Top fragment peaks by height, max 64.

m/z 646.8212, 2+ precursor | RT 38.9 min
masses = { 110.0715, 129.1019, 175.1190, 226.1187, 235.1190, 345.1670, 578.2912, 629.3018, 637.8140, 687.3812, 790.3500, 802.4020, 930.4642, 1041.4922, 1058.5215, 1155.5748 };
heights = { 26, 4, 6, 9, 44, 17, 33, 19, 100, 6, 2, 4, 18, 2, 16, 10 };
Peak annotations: 175.1190 [y1], 687.3812 [y7], 802.4020 [y8], 930.4642 [y9], 1058.5215 [y10], 1155.5748 [y11], 578.2912 [y11^2+], 235.1190 [b2], 1041.4922 [y10-NH3], 345.1670 [b3-H2O], 637.8140 [precursor-H2O^2+], 226.1187 [internal PQ], 110.0715 [imm H]
Rank 1: HPQQDAGELAAR (confidence 0.99)
Formula: C53H85N19O19
Error: +0.7 ppm
Intensity explained: 92%
Bonds covered: 6 of 11
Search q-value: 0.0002
Protein: Histidinol-phosphate aminotransferase (hisC, Q88P86)
Residues: 299-310
Taxon: Pseudomonas putida
Neutral mass: 1291.628 Da
Order taken from the database: A6-A11

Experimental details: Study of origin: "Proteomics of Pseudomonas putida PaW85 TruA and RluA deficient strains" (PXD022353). The sample under study is from Pseudomonas putida KT2440. Experimental condition: strain: PaW85 (KT2440 isogenic); material: whole cells; genotype: truA deletion; medium: M9 glucose + casamino acids; time: mid-log phase. Proteolytic enzyme: trypsin. What were the spectra measured on? LTQ Orbitrap XL.